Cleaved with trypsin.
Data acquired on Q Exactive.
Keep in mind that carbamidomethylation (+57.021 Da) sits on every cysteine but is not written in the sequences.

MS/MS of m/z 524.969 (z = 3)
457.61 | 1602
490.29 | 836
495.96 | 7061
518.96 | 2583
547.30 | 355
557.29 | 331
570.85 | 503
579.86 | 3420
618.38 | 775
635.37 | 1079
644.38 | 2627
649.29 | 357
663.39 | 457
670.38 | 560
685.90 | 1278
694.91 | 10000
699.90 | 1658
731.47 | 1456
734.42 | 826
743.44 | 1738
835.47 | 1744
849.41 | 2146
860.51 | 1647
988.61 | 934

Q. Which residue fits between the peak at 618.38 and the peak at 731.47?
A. The residue mass of leucine or isoleucine (L/I) is 113.08, which matches the gap of 113.09.

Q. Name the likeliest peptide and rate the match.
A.
#1 SPTEGLKELEKLTK (confidence 0.99)

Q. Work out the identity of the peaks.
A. 618.38 [y5], 731.47 [y6], 860.51 [y7], 988.61 [y8], 579.86 [y10++], 644.38 [y11++], 694.91 [y12++], 743.44 [y13++], 495.96 [y13+++], 570.85 [y10-H2O++], 635.37 [y11-H2O++], 685.90 [y12-H2O++], 518.96 [parent-H2O+++]